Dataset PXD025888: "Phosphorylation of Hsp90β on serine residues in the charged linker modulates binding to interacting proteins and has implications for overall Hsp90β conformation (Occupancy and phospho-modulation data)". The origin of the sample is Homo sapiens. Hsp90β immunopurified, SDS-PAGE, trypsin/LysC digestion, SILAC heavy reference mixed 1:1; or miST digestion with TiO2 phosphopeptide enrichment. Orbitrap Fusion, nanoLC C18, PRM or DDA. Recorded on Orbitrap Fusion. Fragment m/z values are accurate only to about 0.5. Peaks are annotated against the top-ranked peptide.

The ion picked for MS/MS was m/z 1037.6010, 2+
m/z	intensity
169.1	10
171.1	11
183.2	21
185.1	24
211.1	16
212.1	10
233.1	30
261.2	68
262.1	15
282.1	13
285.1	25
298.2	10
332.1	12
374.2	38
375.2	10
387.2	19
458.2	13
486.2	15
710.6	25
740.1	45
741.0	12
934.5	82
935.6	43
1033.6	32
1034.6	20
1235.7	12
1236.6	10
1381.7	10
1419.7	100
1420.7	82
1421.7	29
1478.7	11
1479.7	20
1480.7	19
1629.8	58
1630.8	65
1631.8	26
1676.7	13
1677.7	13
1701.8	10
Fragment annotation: 185.1 y1 | 298.2 y2 | 934.5 y8 | 1033.6 y9 | 1235.7 y11 | 1419.7 y13 | 710.6 y13^2 | 1629.8 y15 | 261.2 b2 | 374.2 b3 | 233.1 a2 | 375.2 b3 iso1 | 935.6 y8 iso1 | 1034.6 y9 iso1 | 1236.6 y11 iso1 | 1420.7 y13 iso1 | 1630.8 y15 iso1
Top hit: LFLAPLPSSDVPLGQQLLR[+10.0083]
Assignment confidence: near certain, 99%
Mods: a heavy SILAC label on R19 | Formula: C90[13C]6H158N20[15N]4O26 | Monoisotopic mass: 2073.1862 Da | Bonds covered: 9 of 18 | Measured neutral mass: 2073.187 Da